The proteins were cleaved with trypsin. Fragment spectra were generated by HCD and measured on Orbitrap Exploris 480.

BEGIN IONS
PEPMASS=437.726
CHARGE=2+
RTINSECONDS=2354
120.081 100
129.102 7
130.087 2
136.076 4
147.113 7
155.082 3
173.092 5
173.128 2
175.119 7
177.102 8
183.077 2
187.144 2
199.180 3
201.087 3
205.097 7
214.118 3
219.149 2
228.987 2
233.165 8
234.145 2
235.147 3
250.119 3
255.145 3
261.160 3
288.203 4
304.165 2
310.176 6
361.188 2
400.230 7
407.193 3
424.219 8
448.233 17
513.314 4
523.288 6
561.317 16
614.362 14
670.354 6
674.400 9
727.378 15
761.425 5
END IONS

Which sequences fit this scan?
FGFVNYK 0.99

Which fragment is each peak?
120.081 (imm(F)), 727.378 (y6), 424.219 (y3), 177.102 (a2), 147.113 (y1), 129.102 (y1-H2O), 205.097 (b2), 310.176 (y2), 670.354 (y5), 523.288 (y4), 136.076 (imm(Y)), 407.193 (y3-NH3), 214.118 (int(VN)), 130.087 (y1-NH3), 304.165 (int(GFV)), 361.188 (int(FVN))

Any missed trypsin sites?
Zero missed sites.